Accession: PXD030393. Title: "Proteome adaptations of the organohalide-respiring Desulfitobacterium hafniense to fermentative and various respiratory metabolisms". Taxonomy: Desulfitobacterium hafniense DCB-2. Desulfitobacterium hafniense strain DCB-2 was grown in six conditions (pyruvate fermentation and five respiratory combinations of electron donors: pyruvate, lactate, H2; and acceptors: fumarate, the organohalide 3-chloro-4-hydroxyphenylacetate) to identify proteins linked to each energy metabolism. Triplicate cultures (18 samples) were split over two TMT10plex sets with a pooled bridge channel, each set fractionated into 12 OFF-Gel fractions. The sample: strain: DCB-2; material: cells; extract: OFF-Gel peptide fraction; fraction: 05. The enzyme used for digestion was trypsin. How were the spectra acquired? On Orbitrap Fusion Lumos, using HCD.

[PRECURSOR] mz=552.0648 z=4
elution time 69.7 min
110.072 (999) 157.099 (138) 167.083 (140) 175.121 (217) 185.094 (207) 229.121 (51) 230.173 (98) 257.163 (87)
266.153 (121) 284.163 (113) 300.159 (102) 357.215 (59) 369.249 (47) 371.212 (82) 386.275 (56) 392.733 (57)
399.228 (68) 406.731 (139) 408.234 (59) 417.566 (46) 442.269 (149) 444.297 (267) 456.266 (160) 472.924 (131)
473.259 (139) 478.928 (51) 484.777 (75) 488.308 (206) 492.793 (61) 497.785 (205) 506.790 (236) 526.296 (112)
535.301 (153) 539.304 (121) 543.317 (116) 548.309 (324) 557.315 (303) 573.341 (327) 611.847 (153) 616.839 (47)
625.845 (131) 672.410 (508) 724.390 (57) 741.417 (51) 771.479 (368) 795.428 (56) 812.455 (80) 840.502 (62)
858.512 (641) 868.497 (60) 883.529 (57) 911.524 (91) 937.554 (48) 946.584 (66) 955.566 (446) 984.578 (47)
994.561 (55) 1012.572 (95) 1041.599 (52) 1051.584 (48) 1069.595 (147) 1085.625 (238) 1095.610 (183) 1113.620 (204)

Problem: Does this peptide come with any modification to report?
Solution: Modified: yes (a TMT 6/10/11-plex tag on the N-terminus).

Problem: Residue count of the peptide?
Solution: Its length is 18 residues.

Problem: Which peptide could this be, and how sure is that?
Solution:
  (tmt)-RPEEAVTTHPSVVEAVVR: firm

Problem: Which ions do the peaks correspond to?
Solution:
  110.072 Imm-H
  858.512 y8
  672.410 y6
  955.566 y9
  771.479 y7
  573.341 y5
  548.309 b8-H2O++
  557.315 b8++
  444.297 y4
  1085.625 a8
  506.790 b7++
  175.121 y1
  185.094 int. PS
  497.785 b7-H2O++
  1113.620 b8
  1095.610 b8-H2O
  456.266 b6++
  167.083 int. PS-H2O
  406.731 b5++
  157.099 int. PS-CO
  625.845 b9++
  266.153 int. PSV-H2O
  284.163 int. PSV
  300.159 int. EAV
  230.173 cleaved tag
  1012.572 b7
  911.524 b6
  257.163 y2-NH3
  371.212 b4++
  812.455 b5
  399.228 int. VVEA
  840.502 y8-H2O
  724.390 b4-NH3
  883.529 a6
  795.428 b5-NH3
  386.275 b1
  994.561 b7-H2O
  229.121 int. VE
  741.417 b4
  478.928 b11+++
  937.554 y9-H2O
  616.839 b9-H2O++
  984.578 a7
  417.566 b9+++

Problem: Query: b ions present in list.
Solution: b1, b4, b5, b6, b7, b8, b9 and b11.

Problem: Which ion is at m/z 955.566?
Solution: The m/z 955.566 peak is y9, meaning the last 9 residues (PSVVEAVVR), charge 1+.

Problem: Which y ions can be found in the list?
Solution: y1, y4, y5, y6, y7, y8 and y9.